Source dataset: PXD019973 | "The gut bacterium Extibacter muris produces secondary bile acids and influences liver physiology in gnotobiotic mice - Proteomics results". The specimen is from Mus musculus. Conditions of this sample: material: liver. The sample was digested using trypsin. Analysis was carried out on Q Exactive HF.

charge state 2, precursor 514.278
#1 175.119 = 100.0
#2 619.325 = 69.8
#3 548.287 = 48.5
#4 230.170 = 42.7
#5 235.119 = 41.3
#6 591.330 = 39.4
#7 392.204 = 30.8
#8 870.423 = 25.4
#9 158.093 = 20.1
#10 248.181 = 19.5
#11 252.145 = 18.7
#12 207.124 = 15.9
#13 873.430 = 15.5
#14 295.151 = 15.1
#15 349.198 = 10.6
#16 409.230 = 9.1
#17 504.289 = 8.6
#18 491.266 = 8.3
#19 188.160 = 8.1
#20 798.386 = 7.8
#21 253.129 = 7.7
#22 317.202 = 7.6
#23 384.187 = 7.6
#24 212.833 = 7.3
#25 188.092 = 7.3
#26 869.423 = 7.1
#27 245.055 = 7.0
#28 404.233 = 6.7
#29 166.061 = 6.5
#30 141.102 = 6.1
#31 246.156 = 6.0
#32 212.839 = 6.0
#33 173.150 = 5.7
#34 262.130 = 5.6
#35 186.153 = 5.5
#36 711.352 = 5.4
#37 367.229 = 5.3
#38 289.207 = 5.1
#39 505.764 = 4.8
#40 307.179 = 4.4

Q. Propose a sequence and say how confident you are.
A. (+229.16)-SSSGAPHR
Posterior probability: 99%
Could also be: none

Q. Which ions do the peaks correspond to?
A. 175.119 = y1; 409.230 = y3; 711.352 = y7; 317.202 = b1; 404.233 = b2; 491.266 = b3; 548.287 = b4; 619.325 = b5; 158.093 = y1-NH3; 295.151 = y2-NH3; 392.204 = y3-NH3; 289.207 = a1; 591.330 = a5; 505.764 = precursor-NH3++; 207.124 = PH-CO internal; 235.119 = PH internal; 230.170 = cleaved tag

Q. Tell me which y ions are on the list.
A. y1, y3 and y7.

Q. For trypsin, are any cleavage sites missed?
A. Missed cleavages: none.

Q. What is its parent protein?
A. Acyl-CoA-binding domain-containing protein 5 (Acbd5, Q5XG73), residues 363 to 370.

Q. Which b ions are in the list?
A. b1, b2, b3, b4 and b5.